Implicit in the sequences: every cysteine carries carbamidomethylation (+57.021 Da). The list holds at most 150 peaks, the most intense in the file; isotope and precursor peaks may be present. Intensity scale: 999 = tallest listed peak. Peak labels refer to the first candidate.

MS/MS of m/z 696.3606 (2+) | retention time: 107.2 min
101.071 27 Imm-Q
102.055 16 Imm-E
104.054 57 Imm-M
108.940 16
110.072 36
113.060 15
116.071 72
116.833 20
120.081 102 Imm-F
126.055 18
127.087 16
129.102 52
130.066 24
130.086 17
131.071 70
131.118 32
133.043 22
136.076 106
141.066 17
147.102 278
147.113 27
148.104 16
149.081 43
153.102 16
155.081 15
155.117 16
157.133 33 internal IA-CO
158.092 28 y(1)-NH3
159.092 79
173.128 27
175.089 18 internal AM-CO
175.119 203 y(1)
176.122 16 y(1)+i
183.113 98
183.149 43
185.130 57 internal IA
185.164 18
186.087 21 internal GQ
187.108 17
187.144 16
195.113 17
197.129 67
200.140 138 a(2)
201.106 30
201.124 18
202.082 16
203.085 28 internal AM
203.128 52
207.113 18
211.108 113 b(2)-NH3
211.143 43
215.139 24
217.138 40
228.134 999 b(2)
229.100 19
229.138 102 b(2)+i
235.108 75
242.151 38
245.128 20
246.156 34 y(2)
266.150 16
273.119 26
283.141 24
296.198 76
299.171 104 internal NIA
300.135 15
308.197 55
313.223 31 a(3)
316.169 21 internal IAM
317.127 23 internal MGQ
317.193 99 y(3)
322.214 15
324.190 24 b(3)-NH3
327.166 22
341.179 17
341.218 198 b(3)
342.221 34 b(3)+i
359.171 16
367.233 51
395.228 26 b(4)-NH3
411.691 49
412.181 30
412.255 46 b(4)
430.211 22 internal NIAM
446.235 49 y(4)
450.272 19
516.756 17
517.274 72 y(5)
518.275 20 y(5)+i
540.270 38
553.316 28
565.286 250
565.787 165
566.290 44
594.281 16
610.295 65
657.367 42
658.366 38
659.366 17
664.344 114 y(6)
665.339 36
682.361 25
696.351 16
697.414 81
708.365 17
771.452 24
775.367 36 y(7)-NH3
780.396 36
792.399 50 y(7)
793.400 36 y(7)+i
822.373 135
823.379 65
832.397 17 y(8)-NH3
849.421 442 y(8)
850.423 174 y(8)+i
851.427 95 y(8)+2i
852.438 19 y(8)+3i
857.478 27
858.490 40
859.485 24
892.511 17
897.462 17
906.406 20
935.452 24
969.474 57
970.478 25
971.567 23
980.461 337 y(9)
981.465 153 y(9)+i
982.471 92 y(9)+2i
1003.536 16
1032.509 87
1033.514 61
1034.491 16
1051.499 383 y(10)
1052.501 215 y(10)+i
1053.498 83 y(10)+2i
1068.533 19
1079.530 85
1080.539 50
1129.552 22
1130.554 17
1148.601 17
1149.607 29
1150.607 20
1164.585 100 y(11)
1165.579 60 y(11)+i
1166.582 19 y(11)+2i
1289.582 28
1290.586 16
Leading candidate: LNIAMGQFAEAAR
P(correct): 99%
PTMs: none; Elemental formula: C60H98N18O18S; Monoisotopic mass: 1390.7027 Da; Precursor mass error: +2.8 ppm; Cleavages seen: 11 of 12; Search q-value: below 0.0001; Neutral mass: 1390.707 Da; Residues whose order the peaks leave open: L1-N2

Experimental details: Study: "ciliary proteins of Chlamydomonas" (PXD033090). Origin (species): Chlamydomonas reinhardtii. Experimental condition: strain: 21gr (CC-1690, mt+); genotype: wild type; material: cilia. Proteins were subjected to digestion with trypsin. The mass spectrometer used was Q Exactive HF, with HCD as the fragmentation method.